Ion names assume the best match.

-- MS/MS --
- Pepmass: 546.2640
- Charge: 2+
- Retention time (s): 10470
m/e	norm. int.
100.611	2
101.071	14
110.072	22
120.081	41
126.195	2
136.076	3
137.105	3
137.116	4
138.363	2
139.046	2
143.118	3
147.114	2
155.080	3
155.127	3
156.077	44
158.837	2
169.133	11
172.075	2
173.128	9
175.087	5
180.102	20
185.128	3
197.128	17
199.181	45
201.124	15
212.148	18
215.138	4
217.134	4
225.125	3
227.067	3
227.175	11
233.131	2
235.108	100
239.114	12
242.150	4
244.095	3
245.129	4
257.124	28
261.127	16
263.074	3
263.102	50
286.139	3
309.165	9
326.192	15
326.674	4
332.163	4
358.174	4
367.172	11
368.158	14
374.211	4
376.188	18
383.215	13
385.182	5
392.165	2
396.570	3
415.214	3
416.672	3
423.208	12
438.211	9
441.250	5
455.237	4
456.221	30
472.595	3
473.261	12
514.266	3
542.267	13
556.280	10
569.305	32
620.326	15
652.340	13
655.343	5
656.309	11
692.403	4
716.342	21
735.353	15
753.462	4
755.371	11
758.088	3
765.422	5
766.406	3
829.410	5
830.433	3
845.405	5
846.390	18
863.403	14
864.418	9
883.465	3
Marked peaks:
- 156.077: y1 +H
- 257.124: y2 +T
- 385.182: y3 +Q
- 456.221: y4 +A
- 569.305: y5 +L
- 716.342: y6 +M(+15.99)
- 829.410: y7 +L
- 415.214: y7(2+)
- 263.102: b2 +DF
- 376.188: b3 +L
- 239.114: y2-H2O
- 367.172: y3-H2O
- 368.158: y3-NH3
- 438.211: y4-H2O
- 652.340: y6-CH4SO
- 765.422: y7-CH4SO
- 383.215: y7-CH4SO(2+)
- 358.174: b3-H2O
- 235.108: a2
- 514.266: p-CH4SO(2+)
- 185.128: internal LA
- 233.131: internal LM(+15.99)-CO
- 261.127: internal LM(+15.99)
- 332.163: internal M(+15.99)LA
- 374.211: internal LM(+15.99)L
- 101.071: Imm-Q
- 110.072: Imm-H
- 120.081: Imm-F
Leading candidate: DFLM(+15.99)LAQTH 99%
Molecular formula: C48H74N12O15S
Precursor error: +1.6 ppm
Explained intensity: 55%
Bonds covered: 7 of 8
Protein match: Oxysterol-binding protein 1 (OSBP, P22059)
Position in protein: 278-286
Measured neutral mass: 1090.513 Da
Residues whose order the peaks leave open: D1-F2

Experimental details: Source organism: Homo sapiens. The fragmentation method was HCD.